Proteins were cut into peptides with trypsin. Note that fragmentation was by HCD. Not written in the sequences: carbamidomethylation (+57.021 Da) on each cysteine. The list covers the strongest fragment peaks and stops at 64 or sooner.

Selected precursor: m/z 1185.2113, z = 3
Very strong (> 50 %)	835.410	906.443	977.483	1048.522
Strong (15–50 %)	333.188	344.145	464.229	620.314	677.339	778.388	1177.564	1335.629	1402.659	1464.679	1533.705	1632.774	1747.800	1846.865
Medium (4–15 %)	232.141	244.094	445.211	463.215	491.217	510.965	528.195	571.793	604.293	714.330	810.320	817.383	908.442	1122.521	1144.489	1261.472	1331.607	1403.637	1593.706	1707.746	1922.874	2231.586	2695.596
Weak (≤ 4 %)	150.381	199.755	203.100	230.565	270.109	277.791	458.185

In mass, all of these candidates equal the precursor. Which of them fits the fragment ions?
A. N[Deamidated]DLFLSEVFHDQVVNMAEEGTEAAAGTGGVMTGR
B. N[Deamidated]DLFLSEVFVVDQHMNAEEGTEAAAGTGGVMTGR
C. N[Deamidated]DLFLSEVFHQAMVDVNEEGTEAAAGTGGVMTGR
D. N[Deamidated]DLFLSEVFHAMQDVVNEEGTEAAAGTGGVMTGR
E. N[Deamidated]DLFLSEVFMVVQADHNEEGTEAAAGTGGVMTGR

C (N[Deamidated]DLFLSEVFHQAMVDVNEEGTEAAAGTGGVMTGR).

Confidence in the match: near certain, 99%
Fragment assignments:
232.141 → y2
244.094 → int. NE
333.188 → y3
344.145 → b3
445.211 → y10-17^2+
458.185 → int. DVNE
463.215 → a4
464.229 → y4
491.217 → b4
604.293 → b5
620.314 → y6
677.339 → y7
778.388 → y8
835.410 → y9
906.443 → y10
977.483 → y11
1048.522 → y12
1177.564 → y13
1335.629 → y15
1402.659 → b12
1464.679 → y16
1533.705 → b13
1593.706 → y17
1632.774 → b14
1707.746 → y18
1747.800 → b15
1846.865 → b16